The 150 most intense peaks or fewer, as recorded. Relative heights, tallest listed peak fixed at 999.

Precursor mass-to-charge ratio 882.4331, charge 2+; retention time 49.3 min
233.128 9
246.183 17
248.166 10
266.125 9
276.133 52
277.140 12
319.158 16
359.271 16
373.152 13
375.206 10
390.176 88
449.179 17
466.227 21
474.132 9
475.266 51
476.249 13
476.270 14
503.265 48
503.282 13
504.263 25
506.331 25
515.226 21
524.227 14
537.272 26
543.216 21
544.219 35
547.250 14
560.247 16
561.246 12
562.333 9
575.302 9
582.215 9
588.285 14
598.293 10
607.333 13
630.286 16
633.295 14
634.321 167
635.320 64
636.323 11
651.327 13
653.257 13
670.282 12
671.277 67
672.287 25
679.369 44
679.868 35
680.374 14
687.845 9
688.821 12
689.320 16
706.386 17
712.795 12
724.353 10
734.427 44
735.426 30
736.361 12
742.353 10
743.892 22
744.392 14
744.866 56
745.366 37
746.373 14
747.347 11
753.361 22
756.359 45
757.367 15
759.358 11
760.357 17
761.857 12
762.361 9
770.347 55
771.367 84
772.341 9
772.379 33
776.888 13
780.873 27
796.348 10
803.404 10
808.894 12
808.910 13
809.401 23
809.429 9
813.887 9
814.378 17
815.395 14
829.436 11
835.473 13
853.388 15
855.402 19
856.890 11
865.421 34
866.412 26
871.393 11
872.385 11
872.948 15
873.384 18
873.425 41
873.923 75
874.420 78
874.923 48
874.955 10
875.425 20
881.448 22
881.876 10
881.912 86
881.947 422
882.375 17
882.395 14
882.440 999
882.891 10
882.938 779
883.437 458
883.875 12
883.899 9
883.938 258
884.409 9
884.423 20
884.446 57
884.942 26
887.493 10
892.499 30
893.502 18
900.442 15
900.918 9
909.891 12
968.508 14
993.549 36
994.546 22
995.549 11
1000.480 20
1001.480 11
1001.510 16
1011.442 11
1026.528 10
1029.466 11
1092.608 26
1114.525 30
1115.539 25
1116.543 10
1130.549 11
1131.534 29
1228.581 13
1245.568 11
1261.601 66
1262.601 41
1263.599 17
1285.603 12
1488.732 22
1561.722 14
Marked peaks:
319.16: y3
466.23: y4
537.27: y5
634.32: y6
771.37: y7
1000.48: y9
1114.53: y10
1261.60: y11
687.85: y12++
1488.73: y13
744.87: y13++
808.89: y14++
276.13: b2
390.18: b3
503.27: b4
865.42: b7
1130.55: b9
780.87: b13++
753.36: y7-H2O
736.36: y13-NH3++
373.15: b3-NH3
633.30: b5-NH3
747.35: b6-NH3
772.34: b13-NH3++
475.27: a4
873.43: precursor-H2O++
873.92: precursor-NH3++
266.13: int QH
375.21: int NIF
476.25: int IFNT
277.14: b2 isotope
476.27: a4 isotope
635.32: y6 isotope
636.32: y6 2nd isotope
745.37: y13++ isotope
874.42: precursor-NH3++ isotope
874.92: precursor-NH3++ 2nd isotope
875.43: precursor-NH3++ 3rd isotope
1001.48: y9 isotope
1115.54: y10 isotope
1116.54: y10 2nd isotope
1262.60: y11 isotope
1263.60: y11 2nd isotope
Leading candidate: FQNIFNTQHPAFDGK (confidence 0.99)
Formula: C81H114N22O23
Precursor neutral mass: 1762.852 Da
Order not fixed by the main ion series: G14-K15

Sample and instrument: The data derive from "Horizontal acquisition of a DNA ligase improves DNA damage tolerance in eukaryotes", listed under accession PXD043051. Species sampled: Adineta vaga. Recorded for this sample: material: whole animal soluble protein extract. Protein digestion was performed with trypsin. Acquired on timsTOF Pro.